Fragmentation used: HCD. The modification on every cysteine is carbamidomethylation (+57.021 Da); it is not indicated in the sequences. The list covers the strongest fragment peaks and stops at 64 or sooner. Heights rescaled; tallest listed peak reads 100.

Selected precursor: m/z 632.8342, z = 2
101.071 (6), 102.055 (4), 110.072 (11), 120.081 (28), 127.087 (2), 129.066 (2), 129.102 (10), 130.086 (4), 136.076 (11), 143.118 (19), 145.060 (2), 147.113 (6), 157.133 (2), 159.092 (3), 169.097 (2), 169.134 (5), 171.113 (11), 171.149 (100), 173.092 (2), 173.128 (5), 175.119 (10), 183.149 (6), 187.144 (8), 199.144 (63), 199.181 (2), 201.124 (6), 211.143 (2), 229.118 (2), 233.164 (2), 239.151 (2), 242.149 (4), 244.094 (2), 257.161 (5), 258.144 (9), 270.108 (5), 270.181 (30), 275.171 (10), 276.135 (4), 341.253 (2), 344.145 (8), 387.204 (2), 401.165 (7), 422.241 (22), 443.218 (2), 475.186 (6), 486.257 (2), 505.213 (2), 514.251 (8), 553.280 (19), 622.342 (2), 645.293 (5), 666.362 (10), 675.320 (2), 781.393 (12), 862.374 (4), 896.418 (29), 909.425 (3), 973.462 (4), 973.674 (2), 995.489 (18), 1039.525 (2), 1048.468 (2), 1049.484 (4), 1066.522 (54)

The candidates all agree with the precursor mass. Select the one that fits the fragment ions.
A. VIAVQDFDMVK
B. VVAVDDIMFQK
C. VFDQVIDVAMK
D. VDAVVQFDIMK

Answer: B (VVAVDDIMFQK). Matched b and y ions stand at 1 for A, 11 for B, 1 for C and 2 for D.

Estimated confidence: 0.99
Assignments: 101.071 is imm(Q) | 120.081 is imm(F) | 129.102 is y1-18 | 130.086 is y1-17 | 143.118 is int VA-28 | 147.113 is y1 | 171.113 is int VA | 171.149 is a2 | 199.144 is b2 | 201.124 is int DI-28 | 229.118 is int DI | 257.161 is y2-18 | 258.144 is y2-17 | 270.181 is b3 | 275.171 is y2 | 276.135 is int FQ | 344.145 is int DDI | 401.165 is int AVDD | 422.241 is y3 | 475.186 is int DDIM | 553.280 is y4 | 666.362 is y5 | 781.393 is y6 | 896.418 is y7 | 995.489 is y8 | 1066.522 is y9